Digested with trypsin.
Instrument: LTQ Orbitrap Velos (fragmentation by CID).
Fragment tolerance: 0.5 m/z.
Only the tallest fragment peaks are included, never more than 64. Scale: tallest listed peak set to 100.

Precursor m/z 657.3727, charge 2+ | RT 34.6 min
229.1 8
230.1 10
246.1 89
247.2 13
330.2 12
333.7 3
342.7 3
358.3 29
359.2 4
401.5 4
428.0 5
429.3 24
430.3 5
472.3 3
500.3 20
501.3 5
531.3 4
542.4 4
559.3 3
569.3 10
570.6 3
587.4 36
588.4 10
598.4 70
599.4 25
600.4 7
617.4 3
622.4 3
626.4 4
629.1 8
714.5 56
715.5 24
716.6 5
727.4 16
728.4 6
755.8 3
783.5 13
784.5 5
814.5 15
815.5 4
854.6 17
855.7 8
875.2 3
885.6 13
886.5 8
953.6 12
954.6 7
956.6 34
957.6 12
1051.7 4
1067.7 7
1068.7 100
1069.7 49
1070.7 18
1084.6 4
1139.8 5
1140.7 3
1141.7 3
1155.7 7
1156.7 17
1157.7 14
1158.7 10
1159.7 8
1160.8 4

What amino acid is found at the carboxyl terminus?
R, that is, arginine.

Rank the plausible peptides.
[TMT6plex]-QAASPVAVDAR, probability 99%

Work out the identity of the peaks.
246.1 = y2, 531.3 = y5, 727.4 = y7, 814.5 = y8, 885.6 = y9, 956.6 = y10, 358.3 = b1, 429.3 = b2, 500.3 = b3, 587.4 = b4, 783.5 = b6, 854.6 = b7, 953.6 = b8, 1068.7 = b9, 229.1 = y2-NH3, 569.3 = b4-H2O, 1051.7 = b9-NH3, 330.2 = a1, 401.5 = a2, 472.3 = a3, 559.3 = a4, 359.2 = b1 iso1, 430.3 = b2 iso1, 501.3 = b3 iso1, 588.4 = b4 iso1, 728.4 = y7 iso1, 784.5 = b6 iso1, 815.5 = y8 iso1, 855.7 = b7 iso1, 886.5 = y9 iso1, 954.6 = b8 iso1, 957.6 = y10 iso1, 1069.7 = b9 iso1